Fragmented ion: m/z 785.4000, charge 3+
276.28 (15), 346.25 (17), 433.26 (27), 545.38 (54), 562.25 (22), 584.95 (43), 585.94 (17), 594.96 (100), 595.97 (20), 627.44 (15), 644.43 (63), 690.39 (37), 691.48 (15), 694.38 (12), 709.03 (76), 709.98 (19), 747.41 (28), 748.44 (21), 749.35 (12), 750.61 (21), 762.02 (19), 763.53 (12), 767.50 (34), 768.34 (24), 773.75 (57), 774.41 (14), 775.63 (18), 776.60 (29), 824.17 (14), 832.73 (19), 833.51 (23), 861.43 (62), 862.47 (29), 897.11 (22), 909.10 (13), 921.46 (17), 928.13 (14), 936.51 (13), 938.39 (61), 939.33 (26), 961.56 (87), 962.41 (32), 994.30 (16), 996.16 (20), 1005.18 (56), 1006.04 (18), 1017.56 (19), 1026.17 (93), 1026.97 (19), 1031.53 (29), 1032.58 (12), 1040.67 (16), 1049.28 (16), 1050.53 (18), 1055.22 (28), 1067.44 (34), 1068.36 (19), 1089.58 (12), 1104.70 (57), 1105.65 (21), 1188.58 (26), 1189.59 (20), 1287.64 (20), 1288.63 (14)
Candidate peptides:
1) [+57.0215]-FVSSNRLPMVVEFTQESAQK [fair]
Precursor neutral mass: 2353.178 Da
Interpreted peaks: 346.25 = y3 | 433.26 = y4 | 545.38 = b9(2+) | 562.25 = y5 | 594.96 = b10(2+) | 644.43 = b11(2+) | 690.39 = y6 | 691.48 = y6+i | 709.03 = b12(2+) | 747.41 = y13(2+) | 861.43 = b7 | 862.47 = b7+i | 897.11 = b15(2+) | 938.39 = y8 | 939.33 = y8+i | 961.56 = b16(2+) | 996.16 = b17-H2O(2+) | 1005.18 = b17(2+) | 1026.17 = y18(2+) | 1031.53 = b18-H2O(2+) | 1040.67 = b18(2+) | 1067.44 = y9 | 1068.36 = y9+i | 1089.58 = b9 | 1104.70 = b19(2+) | 1188.58 = b10 | 1189.59 = b10+i | 1287.64 = b11 | 1288.63 = b11+i

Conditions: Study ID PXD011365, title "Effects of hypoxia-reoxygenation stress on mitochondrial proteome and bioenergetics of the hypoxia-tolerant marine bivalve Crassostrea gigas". The sample was prepared from Magallana gigas. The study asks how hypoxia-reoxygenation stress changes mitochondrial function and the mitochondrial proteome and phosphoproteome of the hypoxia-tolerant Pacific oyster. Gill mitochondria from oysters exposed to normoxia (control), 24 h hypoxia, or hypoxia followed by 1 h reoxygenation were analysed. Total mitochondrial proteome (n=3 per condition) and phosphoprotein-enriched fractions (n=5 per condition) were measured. Recorded for this sample: material: gill mitochondria; extract: phosphoprotein-enriched mitochondrial proteins. Protease: trypsin. Fragmentation was done with CID. MS2 resolution: low (0.5 m/z tolerance).